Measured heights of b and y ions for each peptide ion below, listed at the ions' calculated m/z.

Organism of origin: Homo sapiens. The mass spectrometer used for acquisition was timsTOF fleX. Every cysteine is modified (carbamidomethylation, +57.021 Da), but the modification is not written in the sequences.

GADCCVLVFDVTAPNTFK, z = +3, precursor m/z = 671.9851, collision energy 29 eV
564.154,42 (b(5))
570.290,54 (y(10)^2+)
606.325,67 (y(5))
663.223,65 (b(6))
677.362,91 (y(6))
776.307,56 (b(7))
778.409,100 (y(7))
875.375,80 (b(8))
877.478,41 (y(8))
992.505,42 (y(9))
1022.443,42 (b(9))
1137.470,28 (b(10))
1139.573,45 (y(10))

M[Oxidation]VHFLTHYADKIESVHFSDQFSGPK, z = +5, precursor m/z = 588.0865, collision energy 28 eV
301.187,19 (y(3))
384.170,36 (b(3))
388.219,60 (y(4))
441.718,60 (b(7)^2+)
506.740,64 (y(9)^2+)
535.287,7 (y(5))
575.270,89 (y(10)^2+)
616.282,45 (b(10)^2+)
624.804,55 (y(11)^2+)
644.323,37 (b(5))
663.346,83 (y(6))
668.320,47 (y(12)^2+)
680.329,100 (b(11)^2+)
732.841,58 (y(13)^2+)
745.370,58 (b(6))
778.373,27 (y(7))
789.383,56 (y(14)^2+)
801.393,79 (b(13)^2+)
865.405,50 (y(8))
882.429,8 (b(7))
946.463,43 (y(17)^2+)
1012.473,57 (y(9))
1027.995,42 (y(18)^2+)

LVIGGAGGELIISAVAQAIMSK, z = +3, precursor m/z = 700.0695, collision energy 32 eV
478.269,8 (y(4))
549.307,18 (y(5))
559.816,19 (y(11)^2+)
677.365,18 (y(6))
748.402,71 (y(7))
754.409,45 (b(9))
794.442,52 (y(16)^2+)
847.471,100 (y(8))
867.493,47 (b(10))
918.508,69 (y(9))
943.524,8 (y(20)^2+)
980.578,23 (b(11))
1005.540,36 (y(10))
1118.624,23 (y(11))

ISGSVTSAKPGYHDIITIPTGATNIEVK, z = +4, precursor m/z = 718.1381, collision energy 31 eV
246.181,94 (y(2))
488.308,78 (y(4))
515.282,95 (y(10)^2+)
632.325,17 (b(7))
700.844,51 (b(14)^2+)
703.362,45 (b(8))
703.398,55 (y(6))
757.386,61 (b(15)^2+)
774.436,39 (y(7))
813.928,8 (b(16)^2+)
831.457,28 (y(8))
864.452,100 (b(17)^2+)
920.994,79 (b(18)^2+)
932.505,50 (y(9))
1029.557,54 (y(10))
1084.073,40 (b(22)^2+)
1148.595,8 (b(12))

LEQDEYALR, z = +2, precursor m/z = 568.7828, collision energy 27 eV
522.303,52 (y(4))
615.262,88 (b(5))
651.346,100 (y(5))
766.373,76 (y(6))
849.362,30 (b(7))
894.432,81 (y(7))
1023.474,64 (y(8))